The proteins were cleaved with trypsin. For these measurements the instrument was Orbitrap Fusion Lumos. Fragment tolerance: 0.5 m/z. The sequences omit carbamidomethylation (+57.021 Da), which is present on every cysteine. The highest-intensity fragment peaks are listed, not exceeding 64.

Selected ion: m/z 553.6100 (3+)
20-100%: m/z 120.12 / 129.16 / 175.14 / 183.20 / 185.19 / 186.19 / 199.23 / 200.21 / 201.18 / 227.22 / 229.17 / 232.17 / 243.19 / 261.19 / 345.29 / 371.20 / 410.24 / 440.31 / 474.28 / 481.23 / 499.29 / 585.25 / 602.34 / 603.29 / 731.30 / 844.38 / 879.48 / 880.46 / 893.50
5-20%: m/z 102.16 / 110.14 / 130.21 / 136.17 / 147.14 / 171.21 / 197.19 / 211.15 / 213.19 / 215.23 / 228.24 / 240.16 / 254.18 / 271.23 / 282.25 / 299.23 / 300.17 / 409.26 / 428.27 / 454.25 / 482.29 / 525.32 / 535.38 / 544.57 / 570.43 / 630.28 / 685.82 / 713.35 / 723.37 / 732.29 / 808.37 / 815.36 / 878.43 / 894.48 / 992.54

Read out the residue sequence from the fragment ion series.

Charge 3+ and m/z 553.6100 put the neutral mass of the precursor at 1657.808 Da.

y ladder, read from the C-terminal end, beginning with water plus a proton (19.018):
y1 175.14: +156.12 = R
y2 232.17: +57.03 = G
y3 345.29: +113.12 = L/I
y4 474.28: +128.99 = E
y5 602.34: +128.06 = K/Q
y6 731.30: +128.96 = E
y7 844.38: +113.08 = L/I
Whole peptide (MH+) minus the last y ion: 814.44 = a gap that this step does not resolve

b series, reading in from the N-terminus, initial value a proton (1.007):
b2 229.17: +228.16 = a gap, perhaps D + L/I, or E + V, or M + P, or N + N
b3 300.17: +71.00 = A
b4 428.27: +128.10 = K/Q
b5 499.29: +71.02 = A
b6 630.28: +130.99 = M
b8 815.36: +185.08 = a gap, perhaps A + N, or G + K/Q

Together the steps give {228.16}A(K/Q)AM{185.08}LE(K/Q)ELGR, with each open stretch written as its mass. Read L as L or I.

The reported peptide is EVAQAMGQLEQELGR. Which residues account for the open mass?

The gap of 228.16 is EV, calculated 228.111.
The gap of 185.08 is GQ, calculated 185.080.
Its calculated mass is 1657.809 Da, and the precursor gives 1657.808.

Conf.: 0.99
Assigned peaks:
y1	175.14
y2	232.17
y3	345.29
y4	474.28
y5	602.34
y6	731.30
y7	844.38
b2	229.17
b3	300.17
b4	428.27
b5	499.29
b6	630.28
b8	815.36
y6-H2O	713.35
b2-H2O	211.15
b4-H2O	410.24
b5-H2O	481.23
a1	102.16
y5+i	603.29
y6+i	732.29